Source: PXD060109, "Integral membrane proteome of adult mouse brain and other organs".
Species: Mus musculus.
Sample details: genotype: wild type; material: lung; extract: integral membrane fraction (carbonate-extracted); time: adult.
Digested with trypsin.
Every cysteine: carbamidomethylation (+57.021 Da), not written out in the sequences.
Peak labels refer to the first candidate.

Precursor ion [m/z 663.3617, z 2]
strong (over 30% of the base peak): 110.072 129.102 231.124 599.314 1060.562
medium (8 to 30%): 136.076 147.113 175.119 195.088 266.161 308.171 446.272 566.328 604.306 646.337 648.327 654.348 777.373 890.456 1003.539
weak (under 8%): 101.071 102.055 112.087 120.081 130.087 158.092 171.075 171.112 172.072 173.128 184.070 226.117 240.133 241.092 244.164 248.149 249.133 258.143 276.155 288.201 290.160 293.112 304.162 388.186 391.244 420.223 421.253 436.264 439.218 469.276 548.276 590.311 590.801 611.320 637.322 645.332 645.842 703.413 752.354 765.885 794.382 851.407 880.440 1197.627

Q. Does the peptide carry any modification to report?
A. No modifications to list.

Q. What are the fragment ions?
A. 102.055 Imm-E, 110.072 Imm-H, 112.087 Imm-R-NH3, 158.092 y1-NH3, 171.112 internal GL, 175.119 y1, 195.088 internal HG, 248.149 b2-H2O, 249.133 b2-NH3, 266.161 b2, 308.171 internal HGL, 421.253 internal HGLL, 436.264 b4, 446.272 y4, 590.311 y11-H2O^2+, 590.801 y11-NH3^2+, 599.314 y11^2+, 648.327 y6, 777.373 y7, 890.456 y8, 1003.539 y9, 1060.562 y10, 1197.627 y11

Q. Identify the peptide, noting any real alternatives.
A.
  KHGLLESDVTAR (99%)

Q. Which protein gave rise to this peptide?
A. Spectrin alpha chain, erythrocytic 1 (Spta1, P08032), residues 726 to 737.

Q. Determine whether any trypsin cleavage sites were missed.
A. The count is 1, after K1.

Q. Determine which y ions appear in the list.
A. y1, y4, y6, y7, y8, y9, y10 and y11.

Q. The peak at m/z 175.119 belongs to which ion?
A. The peak at m/z 175.119 is the ion y1, which here means the last residue (R), charge 1+.